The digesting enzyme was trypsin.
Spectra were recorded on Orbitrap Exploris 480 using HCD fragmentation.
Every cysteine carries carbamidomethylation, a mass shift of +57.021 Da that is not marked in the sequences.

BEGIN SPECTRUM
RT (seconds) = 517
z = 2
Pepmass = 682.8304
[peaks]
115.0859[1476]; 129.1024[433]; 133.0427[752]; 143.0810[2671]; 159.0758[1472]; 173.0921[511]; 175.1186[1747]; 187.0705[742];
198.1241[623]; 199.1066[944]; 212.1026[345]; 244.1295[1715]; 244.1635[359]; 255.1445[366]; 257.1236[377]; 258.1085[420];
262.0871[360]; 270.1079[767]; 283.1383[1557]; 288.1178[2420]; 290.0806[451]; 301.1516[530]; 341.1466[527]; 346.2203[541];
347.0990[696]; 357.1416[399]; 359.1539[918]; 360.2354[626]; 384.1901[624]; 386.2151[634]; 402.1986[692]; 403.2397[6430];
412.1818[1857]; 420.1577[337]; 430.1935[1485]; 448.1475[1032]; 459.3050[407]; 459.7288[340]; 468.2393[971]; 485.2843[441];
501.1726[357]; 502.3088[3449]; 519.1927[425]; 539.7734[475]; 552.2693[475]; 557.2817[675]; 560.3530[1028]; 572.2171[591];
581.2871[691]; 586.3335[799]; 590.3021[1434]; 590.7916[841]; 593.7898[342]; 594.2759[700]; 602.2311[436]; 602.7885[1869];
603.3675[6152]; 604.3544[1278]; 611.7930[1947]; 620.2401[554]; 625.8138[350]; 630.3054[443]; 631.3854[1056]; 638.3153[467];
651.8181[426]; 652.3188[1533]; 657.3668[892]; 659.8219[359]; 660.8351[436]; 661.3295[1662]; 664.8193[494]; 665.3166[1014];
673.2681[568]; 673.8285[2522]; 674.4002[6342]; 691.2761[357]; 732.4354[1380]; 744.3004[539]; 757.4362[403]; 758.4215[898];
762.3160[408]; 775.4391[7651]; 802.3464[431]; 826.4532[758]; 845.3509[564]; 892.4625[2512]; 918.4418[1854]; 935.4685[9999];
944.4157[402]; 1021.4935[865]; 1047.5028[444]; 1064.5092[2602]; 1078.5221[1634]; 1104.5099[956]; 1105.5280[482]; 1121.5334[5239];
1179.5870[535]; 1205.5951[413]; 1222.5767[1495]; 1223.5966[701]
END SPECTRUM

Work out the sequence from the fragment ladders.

A neutral mass of 1363.646 Da follows from the precursor at m/z 682.8304 with charge 2+.

y series, C-terminal residue first, counted from water plus a proton (19.018):
y1 175.1186: +156.1008 = R
y2 346.2203: +171.1017 = K(+43.01)
y3 403.2397: +57.0194 = G
y4 502.3088: +99.0691 = V
y5 603.3675: +101.0587 = T
y6 674.4002: +71.0327 = A
y7 775.4391: +101.0389 = T
y8 935.4685: +160.0294 = C(+57.02)
y9 1064.5092: +129.0407 = E
y10 1121.5334: +57.0242 = G
y11 1222.5767: +101.0433 = T
Whole peptide (MH+) minus the last y ion: 142.08 = maybe A + A

The b series goes from the N-terminus, and its starting value is a proton (1.007):
b2 143.0810: +142.0737 = maybe A + A
b3 244.1295: +101.0485 = T
b4 301.1516: +57.0221 = G
b5 430.1935: +129.0419 = E
b7 691.2761: +261.0826 = possibly C(+57.02) + T, or M(+15.99) + N (order not shown)
b8 762.3160: +71.0399 = A

The steps fix <142.0737>TGECTATVGK(+43.01)R, where a mass stands for residues that they leave open.

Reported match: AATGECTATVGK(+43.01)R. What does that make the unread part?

Gap 142.0737 -> AA (142.074)
The whole peptide comes to 1363.651 Da, against 1363.646 measured.

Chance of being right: 0.90
Peak annotations:
ion	m/z
y1+ +R	175.1186
y2+ +K(+43.01)	346.2203
y3+ +G	403.2397
y4+ +V	502.3088
y5+ +T	603.3675
y6+ +A	674.4002
y7+ +T	775.4391
y8+ +C	935.4685
y8++	468.2393
y9+ +E	1064.5092
y10+ +G	1121.5334
y11+ +T	1222.5767
y11++	611.7930
b2+ +AA	143.0810
b3+ +T	244.1295
b4+ +G	301.1516
b5+ +E	430.1935
b7+ +CT	691.2761
b8+ +A	762.3160
y3-NH3+	386.2151
y4-NH3+	485.2843
y5-NH3+	586.3335
y6-NH3+	657.3668
y7-H2O+	757.4362
y7-NH3+	758.4215
y8-NH3+	918.4418
y8-NH3++	459.7288
y9-NH3+	1047.5028
y10-NH3+	1104.5099
y10-H2O++	552.2693
y11-H2O++	602.7885
y12-H2O++	638.3153
b4-H2O+	283.1383
b5-H2O+	412.1818
b6-H2O+	572.2171
b7-H2O+	673.2681
b8-H2O+	744.3004
b9-H2O+	845.3509
b10-H2O+	944.4157
a2+	115.0859
a5+	402.1986
prec-H2O++	673.8285
internal TG	159.0758
internal AT	173.0921
internal GE	187.0705
internal CT	262.0871
internal TGE-H2O	270.1079
internal TGE	288.1178
internal EC	290.0806
internal GEC	347.0990
internal ATGE	359.1539
internal TGEC	448.1475
imm. C(cam)	133.0427